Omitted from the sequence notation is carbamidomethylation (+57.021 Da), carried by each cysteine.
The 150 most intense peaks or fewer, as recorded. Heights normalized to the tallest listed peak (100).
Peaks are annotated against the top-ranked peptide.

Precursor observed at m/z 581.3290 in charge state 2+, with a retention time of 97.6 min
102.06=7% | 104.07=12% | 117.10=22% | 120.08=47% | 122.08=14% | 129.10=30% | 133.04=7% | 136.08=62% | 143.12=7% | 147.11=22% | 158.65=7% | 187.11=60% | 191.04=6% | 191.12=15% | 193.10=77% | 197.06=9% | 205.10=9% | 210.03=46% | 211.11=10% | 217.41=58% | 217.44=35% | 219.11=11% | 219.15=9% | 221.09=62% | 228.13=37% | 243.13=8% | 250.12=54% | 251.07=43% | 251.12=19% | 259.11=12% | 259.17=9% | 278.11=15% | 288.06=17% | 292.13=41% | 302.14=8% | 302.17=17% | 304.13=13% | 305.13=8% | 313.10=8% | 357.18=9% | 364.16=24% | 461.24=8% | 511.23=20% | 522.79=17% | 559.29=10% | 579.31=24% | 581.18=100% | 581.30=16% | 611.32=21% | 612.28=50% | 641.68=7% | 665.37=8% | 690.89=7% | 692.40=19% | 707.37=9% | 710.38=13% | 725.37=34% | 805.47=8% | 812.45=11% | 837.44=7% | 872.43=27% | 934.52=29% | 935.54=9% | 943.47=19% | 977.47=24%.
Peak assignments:
- 102.06: imm(E)
- 129.10: y1-H2O
- 147.11: y1
- 211.11: b2-NH3
- 228.13: b2
- 357.18: b3
- 461.24: y3-NH3
- 522.79: y8-H2O^2+
- 579.31: y4
- 692.40: y5
- 805.47: y6
- 934.52: y7
Best match: VQEIITW(+31.99)LK
Confidence in the match: 0.40
Other candidates: none of these (0.60)
Precursor neutral mass: 1160.643 Da

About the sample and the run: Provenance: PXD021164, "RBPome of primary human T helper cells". Sample: Homo sapiens. Conditions of this sample: material: induced regulatory CD4+ T cells; treatment: UV crosslinking; extract: oligo-dT RNA interactome capture eluate, RNase treated. Peptides were produced with trypsin as the protease. Note that the data were acquired on Q Exactive HF with HCD fragmentation.